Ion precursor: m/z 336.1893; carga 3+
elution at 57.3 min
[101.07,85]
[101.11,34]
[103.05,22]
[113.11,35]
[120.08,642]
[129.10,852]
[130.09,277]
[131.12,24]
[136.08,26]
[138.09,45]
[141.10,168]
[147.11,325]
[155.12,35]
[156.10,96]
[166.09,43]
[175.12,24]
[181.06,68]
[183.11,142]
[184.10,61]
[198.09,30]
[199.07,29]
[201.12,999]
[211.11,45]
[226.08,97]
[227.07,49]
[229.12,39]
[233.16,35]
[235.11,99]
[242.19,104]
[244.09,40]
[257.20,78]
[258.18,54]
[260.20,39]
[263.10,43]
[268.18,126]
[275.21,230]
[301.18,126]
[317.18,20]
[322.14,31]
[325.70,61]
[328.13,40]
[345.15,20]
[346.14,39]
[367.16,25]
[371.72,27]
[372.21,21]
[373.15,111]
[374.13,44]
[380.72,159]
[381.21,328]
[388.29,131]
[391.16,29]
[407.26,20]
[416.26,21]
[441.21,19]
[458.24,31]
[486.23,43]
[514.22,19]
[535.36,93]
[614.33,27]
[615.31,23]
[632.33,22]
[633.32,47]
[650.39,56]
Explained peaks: y1 (147.11), y5 (650.39), y5++ (325.70), b2 (229.12), b5 (633.32), y1-H2O (129.10), y1-NH3 (130.09), y5-NH3++ (317.18), y6-NH3++ (381.21), b2-H2O (211.11), b5-H2O (615.31), a2 (201.12), immonium Q (101.07), immonium K (101.11), immonium Y (136.08)
Possible sequences:
1. EVQYLLNK 50%

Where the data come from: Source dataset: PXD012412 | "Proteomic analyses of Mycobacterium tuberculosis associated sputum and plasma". Species listed for the study: Mycobacterium tuberculosis and Homo sapiens. Experimental condition: extract: FASP tryptic digest. For digestion, trypsin was used. Acquired on Q Exactive with HCD.